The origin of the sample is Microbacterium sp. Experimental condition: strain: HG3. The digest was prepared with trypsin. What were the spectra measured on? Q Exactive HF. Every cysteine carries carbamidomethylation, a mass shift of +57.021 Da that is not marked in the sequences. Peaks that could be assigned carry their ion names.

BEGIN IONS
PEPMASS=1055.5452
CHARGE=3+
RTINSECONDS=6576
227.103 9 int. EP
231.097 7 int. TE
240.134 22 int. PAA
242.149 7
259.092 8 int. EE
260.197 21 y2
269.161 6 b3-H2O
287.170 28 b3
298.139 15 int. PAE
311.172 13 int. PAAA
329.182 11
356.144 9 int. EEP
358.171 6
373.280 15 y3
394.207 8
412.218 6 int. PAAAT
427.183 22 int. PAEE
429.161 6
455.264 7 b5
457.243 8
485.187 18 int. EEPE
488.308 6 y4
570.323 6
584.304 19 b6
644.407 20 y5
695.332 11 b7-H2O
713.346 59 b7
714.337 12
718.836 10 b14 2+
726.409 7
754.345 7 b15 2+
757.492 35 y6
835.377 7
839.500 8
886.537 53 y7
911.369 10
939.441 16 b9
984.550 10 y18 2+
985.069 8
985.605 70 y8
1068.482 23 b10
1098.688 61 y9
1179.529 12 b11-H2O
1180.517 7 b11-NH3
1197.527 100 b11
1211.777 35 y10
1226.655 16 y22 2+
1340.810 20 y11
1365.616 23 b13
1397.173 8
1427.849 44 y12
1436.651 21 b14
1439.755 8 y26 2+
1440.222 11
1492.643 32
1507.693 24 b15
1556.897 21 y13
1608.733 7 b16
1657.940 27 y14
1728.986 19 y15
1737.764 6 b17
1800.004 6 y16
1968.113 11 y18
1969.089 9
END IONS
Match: KGTPAEEPEEEPAAATESELLVEIRDLLK
Probability: 99%
Also possible: nothing close
PTMs: none
Formula: C137H226N34O51
Monoisotopic mass: 3163.6136 Da
Precursor error: +0.0 ppm
Share of listed intensity explained: 86%
Measured neutral mass: 3163.614 Da
Stretches of unproven order: K1-T3, P4-A5, P8-E9, P12-A13, L28-K29